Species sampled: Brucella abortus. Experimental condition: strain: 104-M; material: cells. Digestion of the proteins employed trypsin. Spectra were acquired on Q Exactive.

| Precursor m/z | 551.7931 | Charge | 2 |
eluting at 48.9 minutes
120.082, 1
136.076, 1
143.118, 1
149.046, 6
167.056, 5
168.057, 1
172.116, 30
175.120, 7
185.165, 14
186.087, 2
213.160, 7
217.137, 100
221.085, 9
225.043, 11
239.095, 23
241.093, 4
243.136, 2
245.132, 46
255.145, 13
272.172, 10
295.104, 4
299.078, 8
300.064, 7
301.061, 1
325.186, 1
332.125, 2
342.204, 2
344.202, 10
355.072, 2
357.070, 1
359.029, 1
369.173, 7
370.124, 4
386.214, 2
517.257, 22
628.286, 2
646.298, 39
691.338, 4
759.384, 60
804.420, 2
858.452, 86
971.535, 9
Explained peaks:
- y(1) +R, 175.120
- y(2) +P, 272.172
- y(3) +N, 386.214
- y(4) +M, 517.257
- y(5) +E, 646.298
- y(6) +I, 759.384
- y(7) +V, 858.452
- y(8) +I, 971.535
- b(2) +MI, 245.132
- b(3) +V, 344.202
- y(2)-NH3, 255.145
- y(5)-H2O, 628.286
- a(2), 217.137
- int IV-CO, 185.165
- int IV, 213.160
- int IE, 243.136
- int VIE, 342.204
Call: MIVIEMNPR - very high
Modifications: none
Chemical formula: C47H83N13O13S2
Monoisotopic mass: 1101.5675 Da
Error: +3.8 ppm
Intensity explained: 75%
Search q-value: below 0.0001
Protein's organism: Brucella abortus
Observed mass: 1101.572 Da
Order not fixed by the main ion series: none